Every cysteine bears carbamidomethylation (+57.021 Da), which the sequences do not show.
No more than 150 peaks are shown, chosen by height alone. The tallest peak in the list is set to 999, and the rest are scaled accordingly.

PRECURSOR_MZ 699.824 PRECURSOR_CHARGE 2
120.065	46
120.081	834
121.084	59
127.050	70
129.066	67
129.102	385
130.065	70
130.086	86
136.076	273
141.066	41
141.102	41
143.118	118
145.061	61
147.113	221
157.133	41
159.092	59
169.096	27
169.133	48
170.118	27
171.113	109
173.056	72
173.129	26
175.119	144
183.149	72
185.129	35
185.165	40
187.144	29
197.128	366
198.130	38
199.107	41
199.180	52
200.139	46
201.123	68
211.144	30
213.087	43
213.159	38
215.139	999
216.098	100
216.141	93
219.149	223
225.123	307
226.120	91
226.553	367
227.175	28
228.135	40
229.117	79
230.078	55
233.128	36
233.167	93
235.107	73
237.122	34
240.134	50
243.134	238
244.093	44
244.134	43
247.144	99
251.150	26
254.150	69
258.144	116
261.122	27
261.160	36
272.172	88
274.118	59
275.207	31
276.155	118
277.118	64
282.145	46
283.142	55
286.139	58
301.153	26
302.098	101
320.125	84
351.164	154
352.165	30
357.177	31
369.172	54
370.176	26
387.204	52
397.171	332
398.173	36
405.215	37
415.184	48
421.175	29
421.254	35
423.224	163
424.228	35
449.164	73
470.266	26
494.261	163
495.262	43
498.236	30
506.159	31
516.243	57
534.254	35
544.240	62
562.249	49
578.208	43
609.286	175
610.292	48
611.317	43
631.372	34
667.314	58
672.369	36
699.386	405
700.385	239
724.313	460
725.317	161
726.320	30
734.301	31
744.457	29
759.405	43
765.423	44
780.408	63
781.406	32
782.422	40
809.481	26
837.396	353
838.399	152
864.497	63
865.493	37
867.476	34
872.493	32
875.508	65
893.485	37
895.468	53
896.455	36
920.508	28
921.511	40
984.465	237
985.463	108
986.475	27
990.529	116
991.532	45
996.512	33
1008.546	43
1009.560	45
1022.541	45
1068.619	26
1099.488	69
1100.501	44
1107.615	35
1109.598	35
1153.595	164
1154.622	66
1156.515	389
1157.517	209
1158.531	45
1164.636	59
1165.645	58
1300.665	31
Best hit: ELGDFIDDAFEK
Confidence: firm
Modifications: none; Monoisotopic mass: 1397.6351 Da; Bond coverage: 10 of 11; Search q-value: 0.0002; Measured neutral mass: 1397.633 Da; Stretches of unproven order: E1-L2
Annotation:
- immonium F, 120.081
- immonium F M+1, 121.084
- y1-18, 129.102
- y1-17, 130.086
- internal-LG-28, 143.118
- internal-GD-28, 145.061
- y1, 147.113
- internal-LG, 171.113
- internal-GD, 173.056
- internal-ID-28, 201.123
- a2, 215.139
- a2 M+1, 216.141
- b2-18, 225.123
- internal-ID, 229.117
- internal-FI-28, 233.167
- b2, 243.134
- y2-18, 258.144
- internal-FI, 261.160
- y2, 276.155
- internal-FE, 277.118
- b3-18, 282.145
- internal-LGD, 286.139
- internal-DDA, 302.098
- internal-GDF, 320.125
- b4-18, 397.171
- b4-18 M+1, 398.173
- y3-18, 405.215
- b4, 415.184
- y3, 423.224
- y3 M+1, 424.228
- internal-DDAF, 449.164
- y4, 494.261
- y4 M+1, 495.262
- a5, 534.254
- b5-18, 544.240
- b5, 562.249
- y5, 609.286
- y5 M+1, 610.292
- y6, 724.313
- y6 M+1, 725.317
- y6 M+2, 726.320
- y7, 837.396
- y7 M+1, 838.399
- y8, 984.465
- y8 M+1, 985.463
- y8 M+2, 986.475
- y9, 1099.488
- y9 M+1, 1100.501
- y10, 1156.515
- y10 M+1, 1157.517

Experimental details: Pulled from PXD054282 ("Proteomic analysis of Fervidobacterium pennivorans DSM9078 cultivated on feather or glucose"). Species of origin: Fervidobacterium pennivorans DSM 9078. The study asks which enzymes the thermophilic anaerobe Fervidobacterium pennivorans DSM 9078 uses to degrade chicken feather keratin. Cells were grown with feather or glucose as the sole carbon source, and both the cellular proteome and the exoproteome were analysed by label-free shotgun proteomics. Conditions of this sample: strain: DSM 9078; genome: CP003260. The protein sample was treated with trypsin for digestion. MS used: Orbitrap Exploris 480.